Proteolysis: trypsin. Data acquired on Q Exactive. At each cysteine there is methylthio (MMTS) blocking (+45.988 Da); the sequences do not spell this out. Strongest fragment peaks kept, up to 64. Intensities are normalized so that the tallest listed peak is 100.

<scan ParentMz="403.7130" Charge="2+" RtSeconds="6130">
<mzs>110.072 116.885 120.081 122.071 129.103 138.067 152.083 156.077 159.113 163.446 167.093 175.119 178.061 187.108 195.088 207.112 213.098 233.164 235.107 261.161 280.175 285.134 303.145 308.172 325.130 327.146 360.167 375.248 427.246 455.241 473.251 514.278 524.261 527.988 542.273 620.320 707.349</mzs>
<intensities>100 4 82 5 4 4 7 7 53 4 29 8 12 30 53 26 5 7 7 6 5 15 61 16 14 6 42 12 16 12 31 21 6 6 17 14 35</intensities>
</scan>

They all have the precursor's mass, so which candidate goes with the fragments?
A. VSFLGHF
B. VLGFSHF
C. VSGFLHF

A, that is, VSFLGHF.

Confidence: 99%
Fragment ions: 110.072 -> immonium H, 120.081 -> immonium F, 159.113 -> a2, 167.093 -> internal-GH-CO, 187.108 -> b2, 195.088 -> internal-GH, 207.112 -> internal-SF-CO, 233.164 -> internal-FL-CO, 235.107 -> internal-SF, 261.161 -> internal-FL, 285.134 -> y2-H2O, 303.145 -> y2, 308.172 -> internal-LGH, 360.167 -> y3, 455.241 -> y4-H2O, 473.251 -> y4, 620.320 -> y5, 707.349 -> y6